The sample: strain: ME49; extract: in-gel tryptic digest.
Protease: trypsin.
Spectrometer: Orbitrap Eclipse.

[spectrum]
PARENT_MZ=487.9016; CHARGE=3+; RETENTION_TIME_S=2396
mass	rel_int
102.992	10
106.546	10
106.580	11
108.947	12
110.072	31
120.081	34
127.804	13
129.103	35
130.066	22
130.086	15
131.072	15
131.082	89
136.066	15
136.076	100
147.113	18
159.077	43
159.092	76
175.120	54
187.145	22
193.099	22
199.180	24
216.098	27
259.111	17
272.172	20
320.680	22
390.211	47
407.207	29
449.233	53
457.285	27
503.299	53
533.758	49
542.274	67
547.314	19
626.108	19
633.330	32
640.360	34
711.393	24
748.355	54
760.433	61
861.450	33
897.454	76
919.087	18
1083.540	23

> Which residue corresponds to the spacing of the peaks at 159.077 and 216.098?
The observed gap, 57.021, agrees with the residue mass of glycine (G), 57.021.

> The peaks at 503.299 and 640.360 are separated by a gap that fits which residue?
Delta = 137.061; match: histidine (H) (residue mass 137.059).

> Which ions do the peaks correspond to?
175.12,y1
390.21,y4
503.30,y5
640.36,y6
320.68,y6^2
711.39,y7
897.45,y9
449.23,y9^2
1083.54,y10
542.27,y10^2
159.08,b2
216.10,b3
533.76,y10-NH3^2
131.08,a2
110.07,H immonium
136.08,Y immonium
159.09,W immonium

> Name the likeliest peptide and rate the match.
SAGYWGEAHISAGR (0.99)

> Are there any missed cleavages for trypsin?
No missed sites.

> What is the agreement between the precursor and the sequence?
The computed m/z is 487.9005; the error is therefore +2.3 ppm.